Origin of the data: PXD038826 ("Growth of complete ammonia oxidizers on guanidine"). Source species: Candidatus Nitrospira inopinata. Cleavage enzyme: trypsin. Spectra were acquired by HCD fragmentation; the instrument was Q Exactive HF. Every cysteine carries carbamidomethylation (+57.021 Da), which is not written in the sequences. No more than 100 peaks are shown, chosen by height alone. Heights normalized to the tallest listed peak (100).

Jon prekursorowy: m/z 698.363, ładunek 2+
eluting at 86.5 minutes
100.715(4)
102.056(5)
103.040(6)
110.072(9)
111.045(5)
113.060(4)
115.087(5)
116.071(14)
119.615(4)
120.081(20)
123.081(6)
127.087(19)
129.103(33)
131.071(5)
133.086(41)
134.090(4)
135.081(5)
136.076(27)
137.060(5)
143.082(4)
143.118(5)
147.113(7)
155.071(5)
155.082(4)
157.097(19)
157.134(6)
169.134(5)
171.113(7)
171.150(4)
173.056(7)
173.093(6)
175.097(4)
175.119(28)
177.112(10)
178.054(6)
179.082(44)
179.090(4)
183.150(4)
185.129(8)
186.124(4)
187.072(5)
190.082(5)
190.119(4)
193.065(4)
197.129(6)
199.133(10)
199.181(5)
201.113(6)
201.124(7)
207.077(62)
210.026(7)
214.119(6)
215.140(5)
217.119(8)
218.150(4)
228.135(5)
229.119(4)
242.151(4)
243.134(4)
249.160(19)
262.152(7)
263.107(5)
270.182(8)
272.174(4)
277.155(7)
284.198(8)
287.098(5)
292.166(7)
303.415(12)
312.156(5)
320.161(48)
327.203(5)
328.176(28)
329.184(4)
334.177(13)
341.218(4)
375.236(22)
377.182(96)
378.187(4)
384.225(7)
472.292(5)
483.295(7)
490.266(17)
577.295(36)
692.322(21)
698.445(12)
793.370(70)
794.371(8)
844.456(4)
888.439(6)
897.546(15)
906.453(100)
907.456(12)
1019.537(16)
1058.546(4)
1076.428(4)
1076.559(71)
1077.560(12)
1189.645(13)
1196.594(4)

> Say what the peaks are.
- 175.12: y1
- 262.15: y2
- 375.24: y3
- 577.30: y5
- 692.32: y6
- 793.37: y7
- 1019.54: y9
- 1076.56: y10
- 1189.65: y11
- 207.08: b1
- 320.16: b2
- 377.18: b3
- 490.27: b4
- 906.45: b8
- 1058.55: y10-H2O
- 888.44: b8-H2O
- 179.08: a1
- 292.17: a2
- 143.12: IG-CO internal
- 171.11: IG internal
- 197.13: IT-H2O internal
- 201.12: LS internal
- 215.14: IT internal
- 229.12: DL internal
- 284.20: IGI internal
- 136.08: imm. Y
- 378.19: b3 isotope
- 794.37: y7 isotope
- 907.46: b8 isotope
- 1077.56: y10 isotope

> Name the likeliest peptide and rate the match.
[Carbamyl]-YIGIITDSDLSR, probability 90%

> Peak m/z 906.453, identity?
The signal at m/z 906.453 corresponds to b8, namely the first 8 residues (YIGIITDS), charge 1+.

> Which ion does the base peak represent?
The signal at m/z 906.453 is annotated b8: the first 8 residues (YIGIITDS), charge 1+.

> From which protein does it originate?
CBS domain-containing protein (NITINOP_1780, A0A0S4KQN3), residues 173 to 184.